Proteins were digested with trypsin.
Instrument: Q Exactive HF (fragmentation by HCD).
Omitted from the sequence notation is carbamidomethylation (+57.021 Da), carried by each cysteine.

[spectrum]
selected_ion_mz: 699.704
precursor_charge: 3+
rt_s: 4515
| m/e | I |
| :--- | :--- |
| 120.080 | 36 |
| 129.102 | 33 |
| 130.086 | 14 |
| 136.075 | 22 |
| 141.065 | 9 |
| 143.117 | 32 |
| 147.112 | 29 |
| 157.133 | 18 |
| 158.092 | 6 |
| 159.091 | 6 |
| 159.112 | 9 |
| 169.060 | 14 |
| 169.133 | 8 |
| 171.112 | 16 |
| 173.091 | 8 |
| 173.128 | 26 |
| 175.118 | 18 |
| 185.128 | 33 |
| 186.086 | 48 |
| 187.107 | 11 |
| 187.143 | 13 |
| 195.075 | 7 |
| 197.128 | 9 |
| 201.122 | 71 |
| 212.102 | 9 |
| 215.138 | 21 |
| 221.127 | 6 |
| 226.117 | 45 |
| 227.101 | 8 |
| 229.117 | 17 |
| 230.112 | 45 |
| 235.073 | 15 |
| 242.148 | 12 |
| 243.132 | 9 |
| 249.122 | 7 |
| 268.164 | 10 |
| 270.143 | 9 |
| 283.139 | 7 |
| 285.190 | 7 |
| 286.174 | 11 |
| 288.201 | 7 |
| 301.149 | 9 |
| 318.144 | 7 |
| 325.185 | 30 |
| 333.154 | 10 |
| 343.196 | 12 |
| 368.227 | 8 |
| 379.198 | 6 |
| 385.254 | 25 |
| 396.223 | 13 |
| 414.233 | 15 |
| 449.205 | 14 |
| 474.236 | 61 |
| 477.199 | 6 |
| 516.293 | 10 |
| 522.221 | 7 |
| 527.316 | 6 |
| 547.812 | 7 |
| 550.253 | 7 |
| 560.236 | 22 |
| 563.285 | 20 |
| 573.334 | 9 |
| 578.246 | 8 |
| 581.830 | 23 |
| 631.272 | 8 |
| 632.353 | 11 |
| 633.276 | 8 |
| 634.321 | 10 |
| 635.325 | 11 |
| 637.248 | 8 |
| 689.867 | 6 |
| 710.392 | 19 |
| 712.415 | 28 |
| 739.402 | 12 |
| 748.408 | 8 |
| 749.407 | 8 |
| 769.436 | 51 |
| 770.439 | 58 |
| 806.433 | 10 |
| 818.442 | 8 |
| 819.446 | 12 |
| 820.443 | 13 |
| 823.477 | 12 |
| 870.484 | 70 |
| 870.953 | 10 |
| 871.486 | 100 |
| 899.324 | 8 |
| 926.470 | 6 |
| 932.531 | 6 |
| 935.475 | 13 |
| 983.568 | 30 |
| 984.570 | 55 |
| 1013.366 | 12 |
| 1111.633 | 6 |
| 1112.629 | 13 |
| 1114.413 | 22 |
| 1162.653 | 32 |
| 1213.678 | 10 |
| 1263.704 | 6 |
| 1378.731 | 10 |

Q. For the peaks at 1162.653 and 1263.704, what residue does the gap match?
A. The difference is 101.051, which corresponds to threonine (T), residue mass 101.048.

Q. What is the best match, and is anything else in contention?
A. ANFTSVVDTPEIIHAQQVK (99%)

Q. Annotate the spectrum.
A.
mz,ion
120.080,F immonium
129.102,y1-H2O
130.086,y1-NH3
147.112,y1
158.092,a2
169.060,b2-NH3
186.086,b2
333.154,b3
573.334,y5
581.830,y10^2
632.353,y11^2
689.867,y12^2
710.392,y6
739.402,y13^2
823.477,y7
926.470,b17^2
1162.653,y10
1263.704,y11
1378.731,y12
Likely co-fragmented peptide: LATQLTGPVMPIR, charge 2, m/z 698.90; its peaks: y1 175.118, b2 185.128, b3 286.174, y2 288.201, y3 385.254, b4 414.233, y4 516.293, b5 527.316, y6 712.415, y7 769.436, y8 870.484, y9 983.568, y10 1111.633